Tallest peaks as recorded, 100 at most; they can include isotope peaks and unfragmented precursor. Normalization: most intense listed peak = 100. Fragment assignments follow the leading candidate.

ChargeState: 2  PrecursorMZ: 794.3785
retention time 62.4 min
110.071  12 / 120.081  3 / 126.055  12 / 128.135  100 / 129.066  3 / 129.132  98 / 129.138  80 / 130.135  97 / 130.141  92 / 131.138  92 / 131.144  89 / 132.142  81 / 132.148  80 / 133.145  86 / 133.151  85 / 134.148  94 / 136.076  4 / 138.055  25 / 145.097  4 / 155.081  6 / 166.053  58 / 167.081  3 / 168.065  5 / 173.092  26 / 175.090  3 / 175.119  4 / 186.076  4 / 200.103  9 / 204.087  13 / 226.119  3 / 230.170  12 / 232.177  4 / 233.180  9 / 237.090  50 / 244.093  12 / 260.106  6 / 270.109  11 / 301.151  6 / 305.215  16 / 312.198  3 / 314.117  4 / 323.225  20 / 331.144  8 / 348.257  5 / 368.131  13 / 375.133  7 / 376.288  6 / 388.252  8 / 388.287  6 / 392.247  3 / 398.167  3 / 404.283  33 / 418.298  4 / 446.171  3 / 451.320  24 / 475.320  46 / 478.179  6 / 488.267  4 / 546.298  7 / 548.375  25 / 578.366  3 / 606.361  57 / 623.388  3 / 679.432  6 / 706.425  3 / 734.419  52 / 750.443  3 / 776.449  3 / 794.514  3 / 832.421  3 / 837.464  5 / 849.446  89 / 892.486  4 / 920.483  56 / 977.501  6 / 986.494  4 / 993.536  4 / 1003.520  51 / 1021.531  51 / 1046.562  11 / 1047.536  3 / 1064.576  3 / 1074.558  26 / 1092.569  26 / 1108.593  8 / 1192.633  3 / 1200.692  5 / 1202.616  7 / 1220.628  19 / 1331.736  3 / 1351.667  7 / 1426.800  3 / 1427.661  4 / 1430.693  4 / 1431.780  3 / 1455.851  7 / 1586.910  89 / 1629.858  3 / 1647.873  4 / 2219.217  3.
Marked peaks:
- 128.135: tag reporter
- 129.132: tag reporter
- 129.138: tag reporter
- 130.135: tag reporter
- 130.141: tag reporter
- 131.138: tag reporter
- 131.144: tag reporter
- 132.142: tag reporter
- 132.148: tag reporter
- 133.145: tag reporter
- 133.151: tag reporter
- 134.148: tag reporter
- 166.053: y1
- 173.092: y2-64
- 200.103: int AQ
- 237.090: y2
- 244.093: int QD
- 260.106: int MQ
- 301.151: int TAQ
- 305.215: intact tag
- 331.144: int AMQ
- 368.131: y3
- 375.133: int MQD
- 376.288: a1
- 404.283: b1
- 446.171: int AMQD
- 475.320: b2
- 478.179: y4-18
- 578.366: a3
- 606.361: b3
- 706.425: a4
- 734.419: b4
- 832.421: b5-17
- 849.446: b5
- 892.486: a6
- 920.483: b6
- 993.536: a7
- 1003.520: b7-18
- 1021.531: b7
- 1064.576: a8
- 1074.558: b8-18
- 1092.569: b8
- 1192.633: a9
- 1202.616: b9-18
- 1220.628: b9
- 1351.667: b10
ID: [TMTpro]-VAMQDATAQMAM[Oxidation]
ID confidence: high
Other candidates: -
PTMs: a TMTpro tag on the N-terminus and oxidation on M12 | Theoretical neutral mass: 1586.7427 Da | Organism: Rattus norvegicus | Observed mass: 1586.742 Da

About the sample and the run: Sample species: Rattus norvegicus. Experimental condition: material: hippocampus; time: aged (70 weeks old at start); tmt mix: ethanol gavage and water gavage rats; fraction: 20. Proteins were cut into peptides with trypsin. The instrument was Q Exactive HF.